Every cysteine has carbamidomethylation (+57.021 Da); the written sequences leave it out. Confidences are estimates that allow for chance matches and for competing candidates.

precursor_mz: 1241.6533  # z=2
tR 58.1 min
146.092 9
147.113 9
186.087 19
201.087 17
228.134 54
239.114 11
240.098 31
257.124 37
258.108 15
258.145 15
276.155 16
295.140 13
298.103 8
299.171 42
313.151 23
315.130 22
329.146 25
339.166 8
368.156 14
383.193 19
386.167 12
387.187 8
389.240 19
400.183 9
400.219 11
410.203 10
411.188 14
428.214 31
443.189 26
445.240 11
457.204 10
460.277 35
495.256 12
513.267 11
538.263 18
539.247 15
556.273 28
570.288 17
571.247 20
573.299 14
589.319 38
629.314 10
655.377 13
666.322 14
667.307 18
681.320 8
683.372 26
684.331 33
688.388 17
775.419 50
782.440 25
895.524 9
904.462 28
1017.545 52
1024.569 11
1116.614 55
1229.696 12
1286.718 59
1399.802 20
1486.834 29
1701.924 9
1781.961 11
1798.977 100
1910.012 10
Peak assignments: 147.11 = y_1; 276.16 = y_2; 389.24 = y_3; 460.28 = y_4; 589.32 = y_5; 688.39 = y_6; 775.42 = y_7; 904.46 = y_8; 1017.55 = y_9; 1116.61 = y_10; 1229.70 = y_11; 1286.72 = y_12; 1399.80 = y_13; 1486.83 = y_14; 1701.92 = y_16; 1798.98 = y_17; 228.13 = b_2; 299.17 = b_3; 428.21 = b_4; 556.27 = b_5; 684.33 = b_6; 258.15 = y_2-18; 1781.96 = y_17-17; 1910.01 = y_18-17; 410.20 = b_4-18; 411.19 = b_4-17; 538.26 = b_5-18; 539.25 = b_5-17; 666.32 = b_6-18; 667.31 = b_6-17; 400.22 = a_4; 186.09 = internal-NA; 201.09 = internal-AE; 240.10 = internal-EQ-18; 257.12 = internal-QQ; 258.11 = internal-EQ; 295.14 = internal-QPS-18; 313.15 = internal-QPS; 315.13 = internal-NAE; 329.15 = internal-AEQ; 368.16 = internal-EQQ-18; 386.17 = internal-EQQ; 387.19 = internal-SVEA; 400.18 = internal-PSQS; 443.19 = internal-NAEQ; 457.20 = internal-AEQQ; 513.27 = internal-PSQSL; 570.29 = internal-PSQSLG
ID: INAEQQPSQSLGIVLESVEALEK
Match confidence: secure, 99%
Mods: none | Formula: C107H180N28O39 | Calculated mass: 2481.2962 Da | Precursor mass error: -1.7 ppm | Intensity explained: 85% | Cleavages seen: 20 of 22 | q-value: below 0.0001 | Precursor neutral mass: 2481.292 Da | Residues the ladder does not order: I1-N2, S8-Q9

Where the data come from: Sample from Prevotella intermedia ATCC 25611 = DSM 20706. Experimental condition: strain: ATCC 25611; medium: brain-heart infusion and tryptic soy broth with hemin, vitamin K and cysteine; time: 24 h growth. Protease used: trypsin. Source instrument: Orbitrap Fusion Lumos.